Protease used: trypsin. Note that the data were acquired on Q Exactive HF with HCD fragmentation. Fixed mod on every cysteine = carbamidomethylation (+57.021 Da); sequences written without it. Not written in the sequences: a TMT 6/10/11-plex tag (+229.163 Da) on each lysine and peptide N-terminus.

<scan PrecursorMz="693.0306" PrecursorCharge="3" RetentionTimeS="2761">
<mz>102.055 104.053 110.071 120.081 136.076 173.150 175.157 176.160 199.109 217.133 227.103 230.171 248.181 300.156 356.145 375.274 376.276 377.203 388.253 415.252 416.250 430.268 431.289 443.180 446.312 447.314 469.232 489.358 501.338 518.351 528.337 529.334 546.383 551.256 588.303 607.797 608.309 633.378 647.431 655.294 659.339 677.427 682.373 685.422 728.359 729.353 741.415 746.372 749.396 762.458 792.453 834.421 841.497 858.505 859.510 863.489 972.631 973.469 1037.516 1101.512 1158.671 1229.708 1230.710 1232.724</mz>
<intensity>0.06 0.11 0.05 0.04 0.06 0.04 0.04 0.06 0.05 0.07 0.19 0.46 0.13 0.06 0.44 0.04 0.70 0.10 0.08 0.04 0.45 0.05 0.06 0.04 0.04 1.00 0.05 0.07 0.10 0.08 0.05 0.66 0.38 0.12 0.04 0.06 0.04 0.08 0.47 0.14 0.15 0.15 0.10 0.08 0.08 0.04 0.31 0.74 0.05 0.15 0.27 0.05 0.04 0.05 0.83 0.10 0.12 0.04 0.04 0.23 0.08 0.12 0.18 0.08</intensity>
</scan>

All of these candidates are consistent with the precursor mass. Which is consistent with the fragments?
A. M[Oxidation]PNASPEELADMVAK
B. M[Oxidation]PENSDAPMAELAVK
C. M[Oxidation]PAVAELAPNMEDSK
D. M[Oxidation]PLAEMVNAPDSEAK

Option A. Matches (b and y ions) = 11 for A, 5 for B, 2 for C and 3 for D.

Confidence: 0.99
Marked peaks: 102.06 [Imm-E], 104.05 [Imm-M], 230.17 [whole tag], 300.16 [internal-LAD], 356.15 [internal-PEE], 376.28 [y(1)], 377.20 [b(1)], 443.18 [internal-SPEE], 447.31 [y(2)], 469.23 [internal-PEEL], 546.38 [y(3)], 588.30 [b(3)], 655.29 [internal-PEELAD], 659.34 [b(4)], 677.43 [y(4)], 682.37 [b(5)-CH4SO], 728.36 [b(5)-H2O], 729.35 [b(5)-NH3], 746.37 [b(5)], 792.45 [y(5)], 863.49 [y(6)], 1037.52 [b(8)-CH4SO], 1101.51 [b(8)]